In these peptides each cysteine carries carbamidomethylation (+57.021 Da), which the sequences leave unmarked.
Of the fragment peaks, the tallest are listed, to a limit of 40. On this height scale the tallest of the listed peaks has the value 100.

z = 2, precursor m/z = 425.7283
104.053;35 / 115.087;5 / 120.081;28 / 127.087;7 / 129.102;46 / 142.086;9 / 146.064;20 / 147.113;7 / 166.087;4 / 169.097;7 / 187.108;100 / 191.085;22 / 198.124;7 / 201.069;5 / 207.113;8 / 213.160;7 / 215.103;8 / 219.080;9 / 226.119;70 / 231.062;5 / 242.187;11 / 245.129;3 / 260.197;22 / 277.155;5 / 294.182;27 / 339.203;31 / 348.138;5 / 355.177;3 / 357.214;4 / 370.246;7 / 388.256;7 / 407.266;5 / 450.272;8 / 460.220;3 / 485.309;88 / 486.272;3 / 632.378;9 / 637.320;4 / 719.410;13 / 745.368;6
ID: MSFPQLK
Assignment confidence: very strong
Mods: none | Formula: C39H63N9O10S | Calculated mass: 849.4419 Da | Precursor error: +0.2 ppm | Bonds covered: 6 of 6 | Observed mass: 849.442 Da | Termini: one end was not made by the enzyme
Identified fragments: 104.053 = Imm-M | 120.081 = Imm-F | 129.102 = y1-H2O | 147.113 = y1 | 191.085 = a2 | 201.069 = b2-H2O | 219.080 = b2 | 242.187 = y2-H2O | 260.197 = y2 | 339.203 = int(PQL) | 348.138 = b3-H2O | 370.246 = y3-H2O | 388.256 = y3 | 460.220 = int(SFPQ) | 485.309 = y4 | 486.272 = int(FPQL) | 632.378 = y5 | 719.410 = y6

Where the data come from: Origin (species): Caenorhabditis elegans. The study asks whether the disordered C-terminal domain of the synaptonemal complex protein SYP-4 carries phosphorylation sites that regulate meiotic crossovers in C. elegans. HA-tagged SYP-4 was immunoprecipitated from meiotic nuclei of synchronised young adults (three biological replicates; two trypsin-digested, one chymotrypsin-digested) and analysed for phosphosites. There are no treatment or genotype comparisons. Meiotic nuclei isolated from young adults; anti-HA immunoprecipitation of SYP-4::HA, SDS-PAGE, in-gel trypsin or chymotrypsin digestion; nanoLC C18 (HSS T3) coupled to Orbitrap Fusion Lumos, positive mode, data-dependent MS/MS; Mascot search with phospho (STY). Enzyme used for proteolysis: chymotrypsin.